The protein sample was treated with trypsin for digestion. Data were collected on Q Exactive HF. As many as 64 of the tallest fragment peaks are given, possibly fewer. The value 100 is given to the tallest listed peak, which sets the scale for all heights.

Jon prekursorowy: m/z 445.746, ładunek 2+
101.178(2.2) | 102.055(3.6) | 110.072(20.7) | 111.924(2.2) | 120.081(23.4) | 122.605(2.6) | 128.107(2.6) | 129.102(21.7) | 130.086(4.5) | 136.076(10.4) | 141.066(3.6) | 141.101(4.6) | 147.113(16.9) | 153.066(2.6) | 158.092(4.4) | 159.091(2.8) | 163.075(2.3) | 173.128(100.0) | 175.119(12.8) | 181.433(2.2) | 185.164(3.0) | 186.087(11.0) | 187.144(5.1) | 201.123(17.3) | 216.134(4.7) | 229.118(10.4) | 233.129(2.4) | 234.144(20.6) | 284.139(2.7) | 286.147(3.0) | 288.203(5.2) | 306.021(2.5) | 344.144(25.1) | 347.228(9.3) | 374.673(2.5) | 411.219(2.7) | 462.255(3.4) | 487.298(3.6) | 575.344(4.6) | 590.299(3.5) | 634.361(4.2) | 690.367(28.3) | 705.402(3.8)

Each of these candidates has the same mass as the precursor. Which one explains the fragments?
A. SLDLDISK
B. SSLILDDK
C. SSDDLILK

Final answer: A, SLDLDISK.

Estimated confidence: 99%
Peaks accounted for:
- y1, 147.113
- y2, 234.144
- y3, 347.228
- y4, 462.255
- y5, 575.344
- y6, 690.367
- b2, 201.123
- y1-H2O, 129.102
- y1-NH3, 130.086
- y2-H2O, 216.134
- b4-H2O, 411.219
- a2, 173.128
- internal LD, 229.118
- internal DLD, 344.144